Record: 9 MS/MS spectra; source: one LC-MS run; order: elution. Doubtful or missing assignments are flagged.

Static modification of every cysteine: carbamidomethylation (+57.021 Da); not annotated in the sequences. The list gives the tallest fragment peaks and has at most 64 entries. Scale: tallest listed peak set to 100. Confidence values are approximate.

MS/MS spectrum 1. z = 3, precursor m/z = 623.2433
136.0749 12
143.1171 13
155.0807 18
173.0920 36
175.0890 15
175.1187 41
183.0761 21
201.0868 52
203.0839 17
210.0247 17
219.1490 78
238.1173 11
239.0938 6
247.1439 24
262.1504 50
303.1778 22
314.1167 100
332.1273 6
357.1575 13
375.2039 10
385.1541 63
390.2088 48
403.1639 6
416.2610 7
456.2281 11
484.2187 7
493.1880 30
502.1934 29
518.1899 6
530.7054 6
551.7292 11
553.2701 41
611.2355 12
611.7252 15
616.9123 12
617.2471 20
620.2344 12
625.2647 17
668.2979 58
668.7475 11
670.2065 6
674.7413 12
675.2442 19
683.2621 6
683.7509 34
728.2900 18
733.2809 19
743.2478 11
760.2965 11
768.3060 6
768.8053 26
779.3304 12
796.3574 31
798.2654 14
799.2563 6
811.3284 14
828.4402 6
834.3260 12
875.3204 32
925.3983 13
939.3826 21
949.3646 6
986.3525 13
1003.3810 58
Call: EAMAVCEQEQDYQSR with an aluminium ion in place of three protons (+23.958 Da) (unlocalised), probability 90%
Protein match: Bacterial ferritin (bfrA, P24602)
Matched peaks: 136.0749: immonium Y; 173.0920: a2; 175.0890: internal AM-CO; 175.1187: y1; 183.0761: b2-H2O; 201.0868: b2; 203.0839: internal AM; 262.1504: y2; 314.1167: b3-H2O; 332.1273: b3; 385.1541: b4-H2O; 390.2088: y3; 403.1639: b4; 484.2187: b5-H2O; 553.2701: y4; 668.2979: y5; 674.7413: y10-H2O++; 683.7509: y10++; 733.2809: y11++; 768.8053: y12++; 779.3304: y6-NH3; 796.3574: y6; 834.3260: y13++; 949.3646: y7

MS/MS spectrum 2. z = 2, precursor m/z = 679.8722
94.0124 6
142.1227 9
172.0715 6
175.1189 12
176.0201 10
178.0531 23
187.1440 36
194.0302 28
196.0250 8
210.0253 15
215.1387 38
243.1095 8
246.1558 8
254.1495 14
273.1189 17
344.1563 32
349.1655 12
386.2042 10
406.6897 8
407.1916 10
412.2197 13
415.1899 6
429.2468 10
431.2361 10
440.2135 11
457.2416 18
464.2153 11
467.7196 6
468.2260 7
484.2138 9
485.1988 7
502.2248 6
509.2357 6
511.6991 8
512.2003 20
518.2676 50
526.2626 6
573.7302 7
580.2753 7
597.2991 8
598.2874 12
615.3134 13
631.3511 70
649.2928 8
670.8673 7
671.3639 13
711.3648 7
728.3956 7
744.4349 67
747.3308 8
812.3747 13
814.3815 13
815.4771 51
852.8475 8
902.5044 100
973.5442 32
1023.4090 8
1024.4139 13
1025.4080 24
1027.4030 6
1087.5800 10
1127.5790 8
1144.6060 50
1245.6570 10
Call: unknown

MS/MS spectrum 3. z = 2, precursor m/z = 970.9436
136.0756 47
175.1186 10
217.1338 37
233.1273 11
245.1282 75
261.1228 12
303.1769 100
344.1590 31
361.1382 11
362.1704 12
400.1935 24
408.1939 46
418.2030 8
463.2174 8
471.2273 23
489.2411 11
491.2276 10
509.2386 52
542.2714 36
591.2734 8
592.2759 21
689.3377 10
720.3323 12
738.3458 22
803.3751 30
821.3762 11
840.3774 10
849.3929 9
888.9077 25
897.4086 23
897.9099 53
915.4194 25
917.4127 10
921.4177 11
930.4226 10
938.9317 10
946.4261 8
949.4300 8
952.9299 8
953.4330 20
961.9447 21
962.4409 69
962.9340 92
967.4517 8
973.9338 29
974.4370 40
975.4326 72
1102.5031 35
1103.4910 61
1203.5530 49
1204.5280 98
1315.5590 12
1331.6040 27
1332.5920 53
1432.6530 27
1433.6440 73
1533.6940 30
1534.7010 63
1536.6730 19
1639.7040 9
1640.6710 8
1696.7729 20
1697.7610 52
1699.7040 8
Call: no reliable match

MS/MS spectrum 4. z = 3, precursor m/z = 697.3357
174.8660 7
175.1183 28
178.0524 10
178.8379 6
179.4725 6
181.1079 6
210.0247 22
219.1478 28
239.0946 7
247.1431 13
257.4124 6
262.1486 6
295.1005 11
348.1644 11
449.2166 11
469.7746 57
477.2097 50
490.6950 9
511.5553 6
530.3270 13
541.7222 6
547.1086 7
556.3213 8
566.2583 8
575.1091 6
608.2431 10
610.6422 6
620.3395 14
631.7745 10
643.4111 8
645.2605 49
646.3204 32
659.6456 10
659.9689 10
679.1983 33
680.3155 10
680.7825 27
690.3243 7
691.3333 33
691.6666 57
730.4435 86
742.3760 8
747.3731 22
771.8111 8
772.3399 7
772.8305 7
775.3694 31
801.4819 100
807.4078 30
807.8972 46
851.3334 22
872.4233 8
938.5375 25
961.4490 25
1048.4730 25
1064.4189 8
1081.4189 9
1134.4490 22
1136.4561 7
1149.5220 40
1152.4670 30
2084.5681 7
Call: ID[-18.0106]HEMQDETAHASLLIER, probability 80% / IDHE[-18.0106]MQDETAHASLLIER, probability 5%
Protein match: Bacterial ferritin (bfrA, P24602)
Matched peaks for the leading candidate: 175.1183: y1; 348.1644: b3; 449.2166: a4; 469.7746: y8++; 477.2097: b4; 490.6950: b8++; 530.3270: y4; 608.2431: b5; 620.3395: y11++; 643.4111: y5; 645.2605: b11++; 659.6456: y17+++; 680.7825: b12++; 691.3333: precursor-H2O+++; 691.6666: precursor-NH3+++; 730.4435: y6; 772.3399: b14-NH3++; 801.4819: y7; 807.4078: y14++; 851.3334: b7; 938.5375: y8; 1081.4189: b9; 1134.4490: b10-H2O; 1152.4670: b10

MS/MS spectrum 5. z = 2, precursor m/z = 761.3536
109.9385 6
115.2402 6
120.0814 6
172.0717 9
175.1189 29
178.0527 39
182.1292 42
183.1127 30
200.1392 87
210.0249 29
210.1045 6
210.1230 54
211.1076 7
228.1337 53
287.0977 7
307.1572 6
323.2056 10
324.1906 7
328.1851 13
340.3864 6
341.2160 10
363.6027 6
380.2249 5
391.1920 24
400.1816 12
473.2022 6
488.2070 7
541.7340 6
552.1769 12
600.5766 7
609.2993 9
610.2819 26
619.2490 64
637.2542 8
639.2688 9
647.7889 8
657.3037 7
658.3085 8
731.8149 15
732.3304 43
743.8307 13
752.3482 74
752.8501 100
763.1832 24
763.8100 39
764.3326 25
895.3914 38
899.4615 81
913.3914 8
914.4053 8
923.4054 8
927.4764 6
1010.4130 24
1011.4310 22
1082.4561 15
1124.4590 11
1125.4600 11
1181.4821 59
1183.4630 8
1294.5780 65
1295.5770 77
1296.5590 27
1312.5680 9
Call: unknown

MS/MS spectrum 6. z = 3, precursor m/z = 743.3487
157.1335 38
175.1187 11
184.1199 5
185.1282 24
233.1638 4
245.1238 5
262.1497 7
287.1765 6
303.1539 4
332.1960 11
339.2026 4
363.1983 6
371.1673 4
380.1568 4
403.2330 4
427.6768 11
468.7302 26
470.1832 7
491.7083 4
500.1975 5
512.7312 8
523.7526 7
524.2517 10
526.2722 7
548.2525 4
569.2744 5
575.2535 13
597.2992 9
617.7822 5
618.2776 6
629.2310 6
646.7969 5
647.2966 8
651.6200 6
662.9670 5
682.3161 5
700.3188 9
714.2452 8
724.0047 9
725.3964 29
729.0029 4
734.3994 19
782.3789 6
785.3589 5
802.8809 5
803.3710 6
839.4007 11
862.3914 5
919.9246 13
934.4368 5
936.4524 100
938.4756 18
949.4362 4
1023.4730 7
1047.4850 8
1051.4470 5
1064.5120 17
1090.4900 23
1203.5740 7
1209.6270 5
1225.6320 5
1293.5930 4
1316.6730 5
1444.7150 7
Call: none found

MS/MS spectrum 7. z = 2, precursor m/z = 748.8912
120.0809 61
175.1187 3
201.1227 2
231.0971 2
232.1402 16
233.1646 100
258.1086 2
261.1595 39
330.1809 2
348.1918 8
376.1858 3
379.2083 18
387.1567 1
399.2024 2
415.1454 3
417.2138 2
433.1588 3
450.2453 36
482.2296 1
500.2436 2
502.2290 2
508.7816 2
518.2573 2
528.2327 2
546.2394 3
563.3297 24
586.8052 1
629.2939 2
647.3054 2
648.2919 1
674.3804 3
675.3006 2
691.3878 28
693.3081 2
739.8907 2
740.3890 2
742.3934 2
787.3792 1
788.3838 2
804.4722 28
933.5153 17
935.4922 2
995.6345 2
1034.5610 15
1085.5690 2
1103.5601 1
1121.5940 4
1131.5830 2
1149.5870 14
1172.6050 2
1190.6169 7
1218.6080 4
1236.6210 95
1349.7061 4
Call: FLSS[+27.9949]TELQIAFGR, probability 90%
Protein match: C-phycocyanin alpha subunit (cpcA, Q54715)
Matched peaks: 120.0809: immonium F; 175.1187: y1; 201.1227: internal LS; 231.0971: internal TE; 232.1402: y2; 233.1646: a2; 261.1595: b2; 330.1809: b3-H2O; 348.1918: b3; 379.2083: y3; 433.1588: internal SS[+27.9949]TE; 450.2453: y4; 508.7816: y9-H2O++; 563.3297: y5; 675.3006: b6-H2O; 691.3878: y6; 693.3081: b6; 739.8907: precursor-H2O++; 740.3890: precursor-H2O++ isotope; 788.3838: b7-H2O; 804.4722: y7; 933.5153: y8; 1034.5610: y9; 1131.5830: y10-H2O; 1149.5870: y10; 1218.6080: y11-H2O; 1236.6210: y11; 1349.7061: y12

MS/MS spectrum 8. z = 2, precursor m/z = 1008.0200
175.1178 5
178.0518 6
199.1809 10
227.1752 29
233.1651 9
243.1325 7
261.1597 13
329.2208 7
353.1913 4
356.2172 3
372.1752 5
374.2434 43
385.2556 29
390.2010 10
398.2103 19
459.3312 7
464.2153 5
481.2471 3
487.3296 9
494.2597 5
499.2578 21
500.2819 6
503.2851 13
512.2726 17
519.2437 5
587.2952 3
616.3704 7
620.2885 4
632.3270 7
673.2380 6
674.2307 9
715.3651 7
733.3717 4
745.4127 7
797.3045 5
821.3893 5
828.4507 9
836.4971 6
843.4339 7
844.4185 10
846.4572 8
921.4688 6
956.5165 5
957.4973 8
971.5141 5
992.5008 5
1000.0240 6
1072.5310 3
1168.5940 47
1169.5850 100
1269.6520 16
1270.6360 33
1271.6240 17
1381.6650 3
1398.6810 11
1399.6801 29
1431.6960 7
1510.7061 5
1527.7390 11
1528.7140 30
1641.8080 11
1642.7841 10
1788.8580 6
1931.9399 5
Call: ILFLEETPDLSQQ[+0.9840]DPIR, probability 50% / ILFLEETPDLSQ[+0.9840]QDPIR, probability 45%
Protein match: Bacterial ferritin (bfrA, P24602)
Matched peaks for the leading candidate: 175.1178: y1; 199.1809: a2; 227.1752: b2; 233.1651: internal LF-CO; 243.1325: internal LE; 261.1597: internal LF; 372.1752: internal LEE; 374.2434: b3; 385.2556: y3; 390.2010: internal FLE; 459.3312: a4; 487.3296: b4; 500.2819: y4; 503.2851: internal LFLE; 519.2437: internal FLEE; 616.3704: b5; 745.4127: b6; 821.3893: y14++; 828.4507: b7-H2O; 844.4185: y7; 846.4572: b7; 957.4973: y8; 1072.5310: y9; 1169.5850: y10; 1270.6360: y11; 1381.6650: y12-H2O; 1399.6801: y12; 1510.7061: y13-H2O; 1528.7140: y13; 1641.8080: y14; 1788.8580: y15

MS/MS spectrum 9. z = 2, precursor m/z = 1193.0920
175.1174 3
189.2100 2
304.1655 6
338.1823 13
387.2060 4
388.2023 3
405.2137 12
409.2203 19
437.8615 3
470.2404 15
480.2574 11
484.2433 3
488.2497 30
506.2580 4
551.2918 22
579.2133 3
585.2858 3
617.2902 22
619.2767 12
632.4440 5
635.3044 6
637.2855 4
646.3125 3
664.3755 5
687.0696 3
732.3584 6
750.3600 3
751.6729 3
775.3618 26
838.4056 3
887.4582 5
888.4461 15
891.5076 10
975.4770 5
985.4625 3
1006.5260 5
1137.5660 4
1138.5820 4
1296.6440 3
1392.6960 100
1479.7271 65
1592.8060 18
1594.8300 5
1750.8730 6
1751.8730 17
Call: [+43.0058]-IFTTEGTLSPSAMDNLIAAAYR, probability 85%
Protein match: Photosystem I-associated linker protein CpcL (cpcL, P74625)
Matched peaks: 175.1174: y1; 304.1655: b2; 338.1823: y2; 387.2060: b3-H2O; 405.2137: b3; 409.2203: y3; 480.2574: y4; 488.2497: b4-H2O; 506.2580: b4; 551.2918: y5; 617.2902: b5-H2O; 635.3044: b5; 664.3755: y6; 775.3618: b7-H2O; 888.4461: b8-H2O; 891.5076: y8; 975.4770: b9-H2O; 1006.5260: y9; 1137.5660: y10; 1392.6960: y13; 1479.7271: y14; 1592.8060: y15; 1750.8730: y17

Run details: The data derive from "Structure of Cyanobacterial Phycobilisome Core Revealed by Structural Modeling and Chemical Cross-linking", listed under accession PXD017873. This one is from Synechocystis sp. PCC 6803 substr. GT-S. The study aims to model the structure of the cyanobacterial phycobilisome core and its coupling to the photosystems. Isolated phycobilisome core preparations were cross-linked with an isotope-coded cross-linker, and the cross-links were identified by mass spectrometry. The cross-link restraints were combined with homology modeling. Conditions of this sample: treatment: BS3 chemical cross-linking. Protease used: trypsin. Instrument used: Q Exactive HF.